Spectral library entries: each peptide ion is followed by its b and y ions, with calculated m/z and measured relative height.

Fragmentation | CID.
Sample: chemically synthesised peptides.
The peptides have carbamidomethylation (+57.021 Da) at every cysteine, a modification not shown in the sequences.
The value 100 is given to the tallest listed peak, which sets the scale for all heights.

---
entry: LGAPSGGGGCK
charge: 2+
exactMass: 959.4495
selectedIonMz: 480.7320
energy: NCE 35
masses: [147.113, 171.113, 239.608, 242.150, 268.118, 307.143, 311.634, 339.203, 360.161, 364.165, 395.679, 421.186, 424.190, 426.235, 483.256, 535.229, 540.278, 597.299, 622.261, 654.321, 719.314, 790.351, 814.351, 847.373]
heights: [1, 15, 1, 17, 1, 1, 1, 1, 100, 1, 39, 1, 3, 4, 1, 11, 1, 1, 7, 1, 70, 5, 1, 6]
annotation: ["y1+", "b2+", "y5++", "b3+", "y6++", "y2+", "y7++", "b4+", "y8++", "y3+", "y9++", "y4+", "y10++", "b5+", "b6+", "y6+", "b7+", "b8+", "y7+", "b9+", "y8+", "y9+", "b10+", "y10+"]

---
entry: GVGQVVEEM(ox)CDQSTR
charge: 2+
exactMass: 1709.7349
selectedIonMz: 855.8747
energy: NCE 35
masses: [276.167, 342.177, 363.199, 441.246, 457.179, 491.257, 540.314, 586.221, 606.284, 635.756, 669.357, 685.290, 749.319, 766.315, 777.830, 798.399, 827.364, 913.350, 945.435, 1042.393, 1105.465, 1171.435, 1220.492, 1270.504, 1348.551, 1369.572, 1435.583, 1497.631, 1536.630, 1554.652]
heights: [4, 5, 18, 14, 1, 16, 13, 1, 12, 3, 11, 5, 5, 24, 31, 12, 4, 34, 8, 52, 5, 100, 15, 81, 14, 23, 6, 1, 4, 1]
annotation: ["y2+", "b4+", "y3+", "b5+", "y7++", "y4+", "b6+", "y9++", "y5+", "y10++", "b7+", "y11++", "y12++", "y6+", "y13++", "b8+", "y14++", "y7+", "b9+", "y8+", "b10+", "y9+", "b11+", "y10+", "b12+", "y11+", "b13+", "y12+", "b14+", "y13+"]

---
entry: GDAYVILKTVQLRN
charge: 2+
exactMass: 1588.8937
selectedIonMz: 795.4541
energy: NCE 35
masses: [244.093, 289.162, 402.246, 407.156, 429.761, 430.747, 486.303, 506.225, 530.305, 542.846, 592.380, 619.309, 629.373, 673.911, 709.430, 729.427, 730.421, 732.393, 766.943, 858.516, 860.488, 961.535, 971.600, 1060.604, 1084.684, 1183.752, 1188.662, 1301.746, 1346.815]
heights: [2, 4, 8, 6, 2, 1, 4, 24, 26, 9, 15, 29, 25, 13, 97, 48, 100, 23, 4, 87, 5, 16, 79, 3, 57, 13, 5, 4, 1]
annotation: ["b3+", "y2+", "y3+", "b4+", "y7++", "b8++", "y8++", "b5+", "y4+", "y9++", "y10++", "b6+", "y5+", "y11++", "y12++", "b13++", "y6+", "b7+", "y13++", "y7+", "b8+", "b9+", "y8+", "b10+", "y9+", "y10+", "b11+", "b12+", "y11+"]

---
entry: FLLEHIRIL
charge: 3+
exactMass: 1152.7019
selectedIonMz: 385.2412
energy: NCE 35
masses: [132.102, 201.147, 245.186, 257.689, 261.160, 320.676, 326.219, 374.244, 377.218, 390.740, 401.287, 447.282, 455.269, 503.824, 511.811, 514.371, 640.345, 651.430, 780.473, 1006.641]
heights: [1, 1, 1, 1, 12, 1, 13, 1, 1, 2, 3, 100, 1, 31, 1, 3, 1, 2, 1, 1]
annotation: ["y1+", "y3++", "y2+", "y4++", "b2+", "b5++", "y5++", "b3+", "b6++", "y6++", "y3+", "y7++", "b7++", "y8++", "b8++", "y4+", "b5+", "y5+", "y6+", "y8+"]

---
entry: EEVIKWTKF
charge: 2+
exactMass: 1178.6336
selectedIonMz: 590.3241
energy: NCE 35
masses: [166.086, 259.092, 291.158, 294.181, 300.174, 355.205, 358.161, 393.213, 395.229, 411.747, 461.281, 471.245, 507.785, 525.803, 581.308, 599.340, 709.403, 785.419, 822.487, 886.467, 921.556, 1014.562, 1050.598]
heights: [1, 4, 1, 3, 1, 1, 4, 1, 2, 2, 7, 1, 9, 5, 100, 1, 12, 2, 8, 3, 6, 3, 1]
annotation: ["y1+", "b2+", "y4++", "y2+", "b5++", "y5++", "b3+", "b6++", "y3+", "y6++", "y7++", "b4+", "b8++", "y8++", "y4+", "b5+", "y5+", "b6+", "y6+", "b7+", "y7+", "b8+", "y8+"]

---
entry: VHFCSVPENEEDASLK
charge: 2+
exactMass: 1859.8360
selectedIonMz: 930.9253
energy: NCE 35
masses: [260.197, 347.229, 384.203, 418.266, 453.214, 533.293, 544.234, 566.262, 600.261, 631.266, 659.312, 662.336, 664.782, 722.296, 730.334, 739.327, 757.814, 791.378, 801.330, 812.862, 827.387, 857.872, 881.391, 905.421, 956.429, 1034.464, 1070.472, 1131.516, 1199.515, 1230.585, 1317.617, 1328.558, 1443.584, 1477.647, 1514.622, 1601.654, 1624.716, 1714.738]
heights: [1, 1, 8, 3, 1, 2, 4, 1, 1, 4, 1, 2, 1, 1, 37, 1, 1, 2, 1, 3, 1, 1, 12, 3, 1, 2, 1, 100, 2, 7, 10, 1, 4, 11, 2, 1, 20, 1]
annotation: ["y2+", "y3+", "b3+", "y4+", "y8++", "y5+", "b4+", "y10++", "b10++", "b5+", "y12++", "y6+", "b11++", "b12++", "b6+", "y13++", "b13++", "y7+", "b14++", "y14++", "b7+", "b15++", "y15++", "y8+", "b8+", "y9+", "b9+", "y10+", "b10+", "y11+", "y12+", "b11+", "b12+", "y13+", "b13+", "b14+", "y14+", "b15+"]

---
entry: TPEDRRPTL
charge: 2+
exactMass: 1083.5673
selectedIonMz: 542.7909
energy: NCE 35
masses: [199.108, 233.150, 300.143, 321.706, 328.150, 330.202, 378.193, 379.219, 426.720, 443.177, 477.244, 486.303, 492.267, 599.278, 642.405, 755.379, 757.432, 852.432, 983.527]
heights: [4, 10, 2, 100, 2, 8, 8, 49, 1, 44, 9, 97, 8, 2, 41, 5, 2, 1, 1]
annotation: ["b2+", "y2+", "b5++", "y5++", "b3+", "y3+", "b6++", "y6++", "b7++", "b4+", "b8++", "y4+", "y8++", "b5+", "y5+", "b6+", "y6+", "b7+", "y8+"]

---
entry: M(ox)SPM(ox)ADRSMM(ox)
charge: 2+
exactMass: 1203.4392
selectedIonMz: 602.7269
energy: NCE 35
masses: [235.075, 297.094, 328.131, 332.127, 384.126, 411.168, 437.167, 479.163, 485.693, 520.204, 529.209, 540.227, 550.200, 655.254, 665.227, 726.291, 821.328, 873.326, 908.360, 970.379, 1039.401, 1057.411]
heights: [11, 2, 1, 1, 2, 1, 3, 2, 100, 27, 6, 9, 2, 4, 3, 4, 3, 1, 3, 24, 24, 2]
annotation: ["b2+", "y2+", "y5++", "b3+", "y3+", "b7++", "y7++", "b4+", "y8++", "b9++", "y9++", "y4+", "b5+", "y5+", "b6+", "y6+", "b7+", "y7+", "b8+", "y8+", "b9+", "y9+"]

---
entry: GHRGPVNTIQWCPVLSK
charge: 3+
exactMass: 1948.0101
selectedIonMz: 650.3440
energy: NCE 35
masses: [195.088, 204.609, 234.145, 253.135, 272.179, 302.669, 347.229, 351.189, 352.194, 359.691, 410.215, 445.234, 446.297, 466.757, 505.263, 509.263, 530.786, 543.350, 565.805, 604.331, 616.329, 623.826, 703.381, 703.841, 718.374, 771.411, 799.922, 801.902, 819.422, 858.444, 877.972, 889.460, 901.960, 932.506, 946.502, 1017.519, 1060.565, 1130.603, 1231.650, 1406.675]
heights: [1, 1, 3, 1, 1, 2, 4, 3, 1, 3, 28, 9, 2, 100, 1, 10, 71, 20, 6, 5, 3, 27, 30, 30, 4, 1, 1, 7, 5, 19, 5, 39, 7, 12, 1, 54, 4, 3, 1, 1]
annotation: ["b2+", "b4++", "y2+", "b5++", "y5++", "b6++", "y3+", "b3+", "y6++", "b7++", "b8++", "y7++", "y4+", "b9++", "b5+", "y8++", "b10++", "y5+", "y9++", "b6+", "y10++", "b11++", "y6+", "b12++", "b7+", "y13++", "y14++", "b14++", "b8+", "b15++", "y15++", "y7+", "b16++", "b9+", "y16++", "y8+", "b10+", "y9+", "y10+", "b12+"]

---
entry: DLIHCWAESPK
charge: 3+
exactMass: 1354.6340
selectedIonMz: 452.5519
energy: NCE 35
masses: [147.113, 166.102, 229.118, 240.134, 244.166, 266.142, 320.150, 331.198, 342.202, 359.182, 413.189, 460.240, 479.261, 507.727, 513.229, 531.277, 556.745, 564.269, 605.271, 620.811, 639.292, 717.357, 825.371, 877.387, 896.408, 1025.451]
heights: [1, 1, 10, 1, 1, 1, 1, 1, 2, 1, 3, 5, 1, 6, 1, 4, 1, 100, 1, 1, 1, 1, 1, 1, 1, 1]
annotation: ["y1+", "y3++", "b2+", "b4++", "y2+", "y5++", "b5++", "y3+", "b3+", "y6++", "b6++", "y4+", "b4+", "y8++", "b8++", "y5+", "b9++", "y9++", "b10++", "y10++", "b5+", "y6+", "b6+", "y7+", "b7+", "b8+"]

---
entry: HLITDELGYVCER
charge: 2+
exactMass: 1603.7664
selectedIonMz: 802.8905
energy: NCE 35
masses: [251.150, 304.162, 355.179, 364.234, 392.176, 440.232, 448.718, 464.192, 465.282, 513.240, 563.261, 570.753, 571.298, 580.309, 621.277, 651.313, 709.352, 715.835, 726.324, 734.361, 783.345, 822.436, 879.457, 896.429, 1025.472, 1042.520, 1140.499, 1141.589, 1241.547, 1301.620, 1354.631, 1430.662, 1467.715]
heights: [27, 1, 1, 12, 1, 1, 1, 14, 5, 1, 18, 1, 1, 19, 2, 1, 19, 1, 17, 2, 58, 20, 9, 28, 36, 13, 21, 22, 71, 2, 100, 4, 12]
annotation: ["b2+", "y2+", "b6++", "b3+", "y6++", "b8++", "y7++", "y3+", "b4+", "y8++", "y4+", "y9++", "b10++", "b5+", "y10++", "b11++", "b6+", "b12++", "y5+", "y12++", "y6+", "b7+", "b8+", "y7+", "y8+", "b9+", "y9+", "b10+", "y10+", "b11+", "y11+", "b12+", "y12+"]